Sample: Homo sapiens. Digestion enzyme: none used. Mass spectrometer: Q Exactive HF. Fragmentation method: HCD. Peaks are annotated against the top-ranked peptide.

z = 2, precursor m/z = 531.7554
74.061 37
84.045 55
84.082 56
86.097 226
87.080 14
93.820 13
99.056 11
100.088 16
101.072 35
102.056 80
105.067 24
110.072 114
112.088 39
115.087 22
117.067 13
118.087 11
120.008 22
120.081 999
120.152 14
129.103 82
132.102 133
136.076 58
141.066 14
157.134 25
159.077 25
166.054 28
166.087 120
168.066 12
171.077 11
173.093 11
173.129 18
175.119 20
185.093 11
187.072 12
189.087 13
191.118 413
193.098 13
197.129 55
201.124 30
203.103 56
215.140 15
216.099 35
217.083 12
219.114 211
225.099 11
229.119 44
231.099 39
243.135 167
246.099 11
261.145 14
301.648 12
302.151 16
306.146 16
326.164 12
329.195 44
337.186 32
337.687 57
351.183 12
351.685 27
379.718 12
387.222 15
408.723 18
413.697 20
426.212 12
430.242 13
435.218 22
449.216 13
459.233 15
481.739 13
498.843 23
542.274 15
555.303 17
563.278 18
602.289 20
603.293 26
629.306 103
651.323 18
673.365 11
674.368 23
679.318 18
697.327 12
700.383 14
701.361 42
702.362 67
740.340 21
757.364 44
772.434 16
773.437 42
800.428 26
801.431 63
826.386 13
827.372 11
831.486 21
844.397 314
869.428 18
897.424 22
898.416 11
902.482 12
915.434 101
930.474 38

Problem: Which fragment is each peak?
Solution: 166.09 (y1 +F); 542.27 (y4 +RGY); 629.31 (y5 +S); 757.36 (y6 +Q); 844.40 (y7 +S); 915.43 (y8 +A); 219.11 (b2 +FA); 306.15 (b3 +S); 897.42 (b8); 449.22 (b8²⁺); 740.34 (y6-NH3); 826.39 (y7-H2O); 827.37 (y7-NH3); 413.70 (y7-H2O²⁺); 898.42 (y8-NH3); 191.12 (a2); 869.43 (a8); 141.07 (internal-AS-H2O); 159.08 (internal-AS); 216.10 (internal-SQ); 459.23 (internal-SQSR); 84.05 (Imm-Q-NH3); 101.07 (Imm-Q); 112.09 (Imm-R-NH3); 120.08 (Imm-F); 136.08 (Imm-Y)

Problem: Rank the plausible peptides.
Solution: FASQSRGYF
Chance of being right: 0.99